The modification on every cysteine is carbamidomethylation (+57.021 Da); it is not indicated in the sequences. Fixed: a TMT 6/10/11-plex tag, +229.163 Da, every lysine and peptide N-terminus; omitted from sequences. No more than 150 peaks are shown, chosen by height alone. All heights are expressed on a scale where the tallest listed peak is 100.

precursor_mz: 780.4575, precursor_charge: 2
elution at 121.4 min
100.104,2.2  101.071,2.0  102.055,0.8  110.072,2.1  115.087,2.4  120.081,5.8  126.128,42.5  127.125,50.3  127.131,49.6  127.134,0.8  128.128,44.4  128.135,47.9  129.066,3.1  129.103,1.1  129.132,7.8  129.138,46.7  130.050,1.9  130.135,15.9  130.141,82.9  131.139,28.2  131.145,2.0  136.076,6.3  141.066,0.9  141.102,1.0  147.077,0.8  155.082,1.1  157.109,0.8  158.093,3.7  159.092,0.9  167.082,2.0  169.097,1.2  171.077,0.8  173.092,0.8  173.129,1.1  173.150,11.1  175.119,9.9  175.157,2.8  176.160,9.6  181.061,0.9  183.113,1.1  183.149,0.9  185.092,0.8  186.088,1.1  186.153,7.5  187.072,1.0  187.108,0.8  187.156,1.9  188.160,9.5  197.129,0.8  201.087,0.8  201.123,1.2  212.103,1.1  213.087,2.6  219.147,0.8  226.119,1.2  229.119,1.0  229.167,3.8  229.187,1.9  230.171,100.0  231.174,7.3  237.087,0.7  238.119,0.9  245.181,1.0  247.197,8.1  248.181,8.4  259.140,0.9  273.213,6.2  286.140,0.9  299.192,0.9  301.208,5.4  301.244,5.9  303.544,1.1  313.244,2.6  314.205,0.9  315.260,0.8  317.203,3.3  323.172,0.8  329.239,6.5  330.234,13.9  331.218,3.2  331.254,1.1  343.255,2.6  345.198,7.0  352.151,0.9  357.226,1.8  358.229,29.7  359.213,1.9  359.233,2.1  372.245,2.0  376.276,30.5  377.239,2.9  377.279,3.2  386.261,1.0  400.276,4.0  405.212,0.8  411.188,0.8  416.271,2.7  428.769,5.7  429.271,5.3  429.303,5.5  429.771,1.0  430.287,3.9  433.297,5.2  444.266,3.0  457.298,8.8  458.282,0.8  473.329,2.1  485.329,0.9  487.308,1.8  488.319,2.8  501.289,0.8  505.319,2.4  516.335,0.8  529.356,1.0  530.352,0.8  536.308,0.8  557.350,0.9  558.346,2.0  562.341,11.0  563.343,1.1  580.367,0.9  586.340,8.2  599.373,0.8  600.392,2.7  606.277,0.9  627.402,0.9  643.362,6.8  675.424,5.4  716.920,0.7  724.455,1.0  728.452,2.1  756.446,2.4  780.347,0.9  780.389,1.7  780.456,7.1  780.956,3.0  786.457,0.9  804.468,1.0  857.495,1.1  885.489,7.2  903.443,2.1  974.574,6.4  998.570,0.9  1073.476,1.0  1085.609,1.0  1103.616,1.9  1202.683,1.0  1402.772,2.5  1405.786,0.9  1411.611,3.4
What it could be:
1. QVEGLEIGEK | 0.99
Chemical formula: C63[13C]8H120N14[15N]2O22
Monoisotopic mass: 1558.8972 Da
Matched intensity: 73%
Bond coverage: 9 of 9
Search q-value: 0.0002
Precursor neutral mass: 1558.900 Da
Order not fixed by the main ion series: none
What each peak is: 101.071 Q immonium | 102.055 E immonium | 126.128 tag reporter | 127.125 tag reporter | 127.131 tag reporter | 127.134 tag reporter | 128.128 tag reporter | 128.135 tag reporter | 129.132 tag reporter | 129.138 tag reporter | 130.135 tag reporter | 130.141 tag reporter | 131.139 tag reporter | 131.145 tag reporter | 230.171 tag ion | 231.174 tag ion M+1 | 286.140 int VEG | 330.234 a1 | 358.229 b1 | 359.233 b1 M+1 | 376.276 y1 | 377.279 y1 M+1 | 429.303 a2 | 457.298 b2 | 487.308 y2-H2O | 505.319 y2 | 558.346 a3 | 562.341 y3 | 563.343 y3 M+1 | 586.340 b3 | 643.362 b4 | 675.424 y4 | 728.452 a5 | 756.446 b5 | 780.456 precursor++ | 780.956 precursor++ M+1 | 786.457 y5-H2O | 804.468 y5 | 857.495 a6 | 885.489 b6 | 974.574 y7 | 998.570 b7 | 1085.609 y8-H2O | 1103.616 y8 | 1202.683 y9

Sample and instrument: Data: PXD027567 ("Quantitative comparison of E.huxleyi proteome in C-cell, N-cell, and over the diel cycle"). Sample organism: Emiliania huxleyi. Proteolysis was carried out with trypsin. Instrument and fragmentation method: Q Exactive HF, HCD.